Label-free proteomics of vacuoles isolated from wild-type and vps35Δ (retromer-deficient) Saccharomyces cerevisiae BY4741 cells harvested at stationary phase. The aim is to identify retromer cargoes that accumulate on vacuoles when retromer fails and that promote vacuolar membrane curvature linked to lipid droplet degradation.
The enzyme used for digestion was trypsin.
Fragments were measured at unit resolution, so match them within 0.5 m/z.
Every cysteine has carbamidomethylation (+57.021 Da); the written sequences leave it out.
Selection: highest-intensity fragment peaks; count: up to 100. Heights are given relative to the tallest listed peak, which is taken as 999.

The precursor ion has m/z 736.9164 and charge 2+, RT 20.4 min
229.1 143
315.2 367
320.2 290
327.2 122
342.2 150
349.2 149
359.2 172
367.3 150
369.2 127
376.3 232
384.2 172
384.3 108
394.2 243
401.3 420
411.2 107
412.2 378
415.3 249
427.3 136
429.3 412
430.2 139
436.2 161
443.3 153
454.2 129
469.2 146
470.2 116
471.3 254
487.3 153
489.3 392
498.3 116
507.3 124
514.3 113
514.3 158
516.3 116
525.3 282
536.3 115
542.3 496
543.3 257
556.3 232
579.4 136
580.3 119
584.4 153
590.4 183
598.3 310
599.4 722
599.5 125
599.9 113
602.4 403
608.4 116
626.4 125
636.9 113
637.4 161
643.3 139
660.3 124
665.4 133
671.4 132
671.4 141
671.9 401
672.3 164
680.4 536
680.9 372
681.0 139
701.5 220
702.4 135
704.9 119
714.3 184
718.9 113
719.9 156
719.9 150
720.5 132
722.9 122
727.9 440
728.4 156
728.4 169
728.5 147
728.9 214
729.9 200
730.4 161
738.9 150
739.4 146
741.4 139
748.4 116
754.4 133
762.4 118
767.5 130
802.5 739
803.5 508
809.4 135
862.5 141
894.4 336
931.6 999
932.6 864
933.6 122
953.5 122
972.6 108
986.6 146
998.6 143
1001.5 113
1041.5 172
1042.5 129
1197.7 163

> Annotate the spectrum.
376.3 (y4); 489.3 (y5 +L); 602.4 (y6 +L); 701.5 (y7 +V); 802.5 (y8 +T); 931.6 (y9 +E); 608.4 (y12^2 +GNI); 636.9 (y13^2 +G); 680.4 (y14^2 +S); 315.2 (b4); 429.3 (b5 +N); 542.3 (b6 +I); 671.4 (b7 +E); 359.2 (y4-NH3); 584.4 (y6-H2O); 1197.7 (y12-H2O); 411.2 (b5-H2O); 412.2 (b5-NH3); 525.3 (b6-NH3); 754.4 (b8-H2O); 401.3 (a5); 514.3 (a6); 727.9 (precursor-H2O^2); 430.2 (b5 isotope)

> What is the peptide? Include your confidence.
ISGGNIETVLLGTAK
Posterior probability: 99%

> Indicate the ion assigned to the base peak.
The ion y9 gives the peak at m/z 931.6; it corresponds to the last 9 residues (ETVLLGTAK), charge 1+.